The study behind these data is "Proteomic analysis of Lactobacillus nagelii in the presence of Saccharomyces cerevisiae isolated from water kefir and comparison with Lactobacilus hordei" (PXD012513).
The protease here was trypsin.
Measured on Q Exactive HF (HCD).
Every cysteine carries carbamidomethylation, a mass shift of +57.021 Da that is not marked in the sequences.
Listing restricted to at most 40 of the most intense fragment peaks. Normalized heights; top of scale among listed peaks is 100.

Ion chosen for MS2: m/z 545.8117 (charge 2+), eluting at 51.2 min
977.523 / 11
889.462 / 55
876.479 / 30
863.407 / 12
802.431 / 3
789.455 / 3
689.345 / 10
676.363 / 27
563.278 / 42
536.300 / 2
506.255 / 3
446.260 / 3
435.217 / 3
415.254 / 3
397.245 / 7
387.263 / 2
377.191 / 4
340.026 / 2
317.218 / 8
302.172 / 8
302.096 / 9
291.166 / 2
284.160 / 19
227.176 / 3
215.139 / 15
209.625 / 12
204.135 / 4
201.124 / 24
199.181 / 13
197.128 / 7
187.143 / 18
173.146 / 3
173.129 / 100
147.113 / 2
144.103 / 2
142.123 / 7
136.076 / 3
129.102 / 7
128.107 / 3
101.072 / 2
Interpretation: ITSLIGASGSGK, probability 90%
Precursor error: +5.4 ppm
Cleavages seen: 10 of 11
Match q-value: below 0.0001
Neutral mass: 1089.609 Da
Peaks accounted for: y1 (147.113) | y2 (204.135) | y3 (291.166) | y5 (435.217) | y6 (506.255) | y7 (563.278) | y8 (676.363) | y9 (789.455) | y10 (876.479) | y11 (977.523) | b2 (215.139) | b3 (302.172) | b4 (415.254) | y1-H2O (129.102) | b2-H2O (197.128) | b3-H2O (284.160) | b4-H2O (397.245) | a2 (187.143) | a4 (387.263) | int. LI-CO (199.181) | int. LI (227.176)
Probable co-eluting peptide: TVSLNEEGIK, charge 2, m/z 545.29; its peaks: b2 (201.124) | y3 (317.218) | y4 (446.260) | y6 (689.345) | y7 (802.431) | y8 (889.462)